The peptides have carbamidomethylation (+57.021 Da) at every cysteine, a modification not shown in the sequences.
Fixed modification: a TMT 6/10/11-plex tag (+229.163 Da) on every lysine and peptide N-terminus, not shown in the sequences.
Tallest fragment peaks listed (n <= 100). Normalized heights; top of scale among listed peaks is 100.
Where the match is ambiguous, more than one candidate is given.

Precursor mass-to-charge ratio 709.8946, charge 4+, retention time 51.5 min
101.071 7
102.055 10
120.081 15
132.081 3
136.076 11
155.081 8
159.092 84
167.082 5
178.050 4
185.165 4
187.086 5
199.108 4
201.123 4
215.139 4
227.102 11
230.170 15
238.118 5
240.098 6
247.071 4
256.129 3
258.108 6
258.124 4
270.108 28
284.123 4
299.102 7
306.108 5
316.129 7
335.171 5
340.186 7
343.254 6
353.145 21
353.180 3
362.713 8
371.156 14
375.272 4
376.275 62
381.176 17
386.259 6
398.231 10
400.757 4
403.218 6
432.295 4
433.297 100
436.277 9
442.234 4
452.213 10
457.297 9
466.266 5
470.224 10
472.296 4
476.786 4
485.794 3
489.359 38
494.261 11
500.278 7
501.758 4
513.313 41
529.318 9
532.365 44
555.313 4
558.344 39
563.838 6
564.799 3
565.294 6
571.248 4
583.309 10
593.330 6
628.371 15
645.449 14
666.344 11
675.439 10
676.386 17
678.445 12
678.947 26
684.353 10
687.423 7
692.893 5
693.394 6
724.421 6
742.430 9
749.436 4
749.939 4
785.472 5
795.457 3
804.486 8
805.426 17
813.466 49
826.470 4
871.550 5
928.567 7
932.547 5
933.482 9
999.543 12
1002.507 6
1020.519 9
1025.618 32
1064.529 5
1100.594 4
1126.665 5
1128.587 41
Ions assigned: 376.275 -> y1 +K | 433.297 -> y2 +G | 532.365 -> y3 +V | 645.449 -> y4 +L | 871.550 -> y6 +PE | 436.277 -> y6^2 | 928.567 -> y7 +G | 1025.618 -> y8 +P | 513.313 -> y8^2 | 1126.665 -> y9 +T | 563.838 -> y9^2 | 386.259 -> b2 +GV | 457.297 -> b3 +A | 558.344 -> b4 +T | 742.430 -> b6 +PS | 813.466 -> b7 +A | 999.543 -> b8 +W | 1128.587 -> b9 +E | 724.421 -> b6-H2O | 795.457 -> b7-H2O | 785.472 -> a7 | 1100.594 -> a9 | 155.081 -> PG internal | 199.108 -> TP internal | 201.123 -> TV internal | 215.139 -> LT internal | 227.102 -> EP internal | 238.118 -> PSA-H2O internal | 256.129 -> PSA internal | 258.124 -> AW internal | 270.108 -> PGD internal | 284.123 -> EPG internal | 316.129 -> WE internal | 340.186 -> PEL internal | 353.180 -> TPGP internal | 371.156 -> PGDT internal | 381.176 -> PGPE internal | 470.224 -> PGDTV internal | 494.261 -> PGPEL internal | 571.248 -> PSAWE internal | 583.309 -> PGDTVL internal | 593.330 -> PGPELV internal | 102.055 -> immonium E | 159.092 -> immonium W | 230.170 -> whole tag
Top hit: GVATPSAWEPGDTVLTPGPELVGK (very high)
Elemental formula: C123[13C]8H208N28[15N]2O39
Calculated monoisotopic mass: 2835.5424 Da
Cleavages seen: 15 of 23
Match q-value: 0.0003
Observed mass: 2835.549 Da
Stretches of unproven order: G1-V2, P5-S6, P10-L15, P19-E20

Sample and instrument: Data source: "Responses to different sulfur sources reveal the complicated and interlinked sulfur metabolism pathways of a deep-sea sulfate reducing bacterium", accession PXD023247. Organism(s): Oceanidesulfovibrio marinus. The sample: run type: fraction series; strain: CS1; material: cells. Protein cleavage by trypsin. For these measurements the instrument was Q Exactive Plus and fragmentation was done by HCD.